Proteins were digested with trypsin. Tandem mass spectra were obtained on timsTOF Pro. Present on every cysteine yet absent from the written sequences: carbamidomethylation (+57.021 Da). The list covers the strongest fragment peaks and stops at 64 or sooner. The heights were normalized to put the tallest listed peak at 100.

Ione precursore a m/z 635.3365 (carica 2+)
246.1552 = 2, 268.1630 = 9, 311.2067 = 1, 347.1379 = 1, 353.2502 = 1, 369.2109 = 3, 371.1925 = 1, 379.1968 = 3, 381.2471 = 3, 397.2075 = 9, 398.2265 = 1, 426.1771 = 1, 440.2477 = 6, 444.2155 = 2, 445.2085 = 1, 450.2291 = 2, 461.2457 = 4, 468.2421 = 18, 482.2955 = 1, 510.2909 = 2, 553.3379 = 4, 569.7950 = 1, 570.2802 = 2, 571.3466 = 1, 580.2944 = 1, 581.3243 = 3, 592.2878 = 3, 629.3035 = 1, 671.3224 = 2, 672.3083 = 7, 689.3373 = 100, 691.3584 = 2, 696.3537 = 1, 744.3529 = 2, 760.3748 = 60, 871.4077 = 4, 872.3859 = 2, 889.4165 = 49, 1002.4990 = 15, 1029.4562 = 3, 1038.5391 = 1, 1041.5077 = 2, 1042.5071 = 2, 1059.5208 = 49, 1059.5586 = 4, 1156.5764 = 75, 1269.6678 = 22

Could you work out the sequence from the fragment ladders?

Converting the precursor at m/z 635.3365 (2+) to neutral mass gives 1268.658 Da.

y ladder, starting at 19.018 for water plus a proton, read from the C-terminus:
y2 246.1552: +227.1374 = a gap consistent with A + R, or L/I + N, or Q + V
y4 461.2457: +215.0905 = a gap consistent with N + T, or Q + S
y5 592.2878: +131.0421 = M
y6 689.3373: +97.0495 = P
y7 760.3748: +71.0375 = A
y8 889.4165: +129.0417 = E
y9 1002.4990: +113.0825 = L/I
y10 1059.5208: +57.0218 = G
y11 1156.5764: +97.0556 = P
MH+ minus the last y ion: 113.09 = L/I

Reading from the N-terminal end, the b series starts at a proton (1.007):
b(n) 268.1630: +267.1557 = an unresolved gap
b(n) 381.2471: +113.0841 = L/I
b(n) 510.2909: +129.0438 = E
b(n) 581.3243: +71.0334 = A

Together the steps give LPGLEAPM[215.0905 Da][227.1374 Da], with each open stretch written as its mass. Mass does not tell L from I, so L stands for either.

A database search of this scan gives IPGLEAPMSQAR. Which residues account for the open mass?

215.0905: SQ, 215.091 by calculation
227.1374: AR, 227.138 by calculation
Calculated mass 1268.655 Da; observed 1268.658 Da.

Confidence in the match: firm, 99%
Peak identities:
mz,ion
689.34,y6
1156.58,y11
760.37,y7
889.42,y8
1059.52,y10
468.24,PGLEA internal
1002.50,y9
397.21,PGLE internal
268.16,b3
672.31,y6-NH3
871.41,y8-H2O
461.25,y4
581.32,b6
381.25,b4
592.29,y5
570.28,y11-NH3++
444.22,y4-NH3
1042.51,y10-H2O isotope
671.32,y6-H2O
510.29,b5
872.39,y8-NH3
246.16,y2
1041.51,y10-H2O
371.19,GLEA internal
445.21,y8++
347.14,MSQ internal
482.30,a5